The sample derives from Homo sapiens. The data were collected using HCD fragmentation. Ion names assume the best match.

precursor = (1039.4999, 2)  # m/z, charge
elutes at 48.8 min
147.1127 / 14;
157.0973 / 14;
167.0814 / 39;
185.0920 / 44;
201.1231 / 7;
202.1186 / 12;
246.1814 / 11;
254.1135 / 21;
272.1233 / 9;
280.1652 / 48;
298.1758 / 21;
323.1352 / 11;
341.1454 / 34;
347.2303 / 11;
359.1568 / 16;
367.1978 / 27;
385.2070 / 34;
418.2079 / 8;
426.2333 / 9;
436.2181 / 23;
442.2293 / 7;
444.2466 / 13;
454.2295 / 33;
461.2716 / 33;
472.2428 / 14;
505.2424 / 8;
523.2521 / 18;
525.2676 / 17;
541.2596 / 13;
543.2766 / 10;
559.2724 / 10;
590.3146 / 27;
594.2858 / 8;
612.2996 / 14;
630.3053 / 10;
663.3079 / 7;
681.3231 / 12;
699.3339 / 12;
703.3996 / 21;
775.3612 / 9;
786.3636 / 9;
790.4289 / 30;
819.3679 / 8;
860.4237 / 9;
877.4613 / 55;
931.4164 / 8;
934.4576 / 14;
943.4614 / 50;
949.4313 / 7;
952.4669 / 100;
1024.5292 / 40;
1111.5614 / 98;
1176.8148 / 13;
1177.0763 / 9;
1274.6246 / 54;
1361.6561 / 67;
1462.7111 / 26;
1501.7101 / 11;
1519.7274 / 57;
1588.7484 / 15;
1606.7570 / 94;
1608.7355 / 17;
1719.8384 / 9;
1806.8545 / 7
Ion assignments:
mz,ion
147.11,y1 +K
246.18,y2 +V
347.23,y3 +T
461.27,y4 +N
590.31,y5 +E
703.40,y6 +L
790.43,y7 +S
877.46,y8 +S
1024.53,y9 +F
1111.56,y10 +S
1274.62,y11 +Y
1361.66,y12 +S
1462.71,y13 +T
1519.73,y14 +G
1606.76,y15 +S
1719.84,y16 +L
860.42,y16^2
952.47,y18^2 +PS
272.12,b3 +SSP
359.16,b4 +S
472.24,b5 +L
559.27,b6 +S
444.25,y4-NH3
1501.71,y14-H2O
1588.75,y15-H2O
943.46,y18-H2O^2
254.11,b3-H2O
341.15,b4-H2O
454.23,b5-H2O
541.26,b6-H2O
699.33,b8-H2O
786.36,b9-H2O
949.43,b10-H2O
157.10,internal SP-CO
167.08,internal SP-H2O
185.09,internal SP
201.12,internal SL
280.17,internal PSL-H2O
298.18,internal PSL
385.21,internal SPSL
442.23,internal PSLSG
543.28,internal PSLSGT
Proposed sequence: SSPSLSGTSYSFSSLENTVK (prob. 99%)
Chemical formula: C89H140N22O35
Theoretical neutral mass: 2076.9851 Da
Mass error: +0.0 ppm
Share of listed intensity explained: 82%
Cleavages seen: 18 of 19
Order taken from the database: none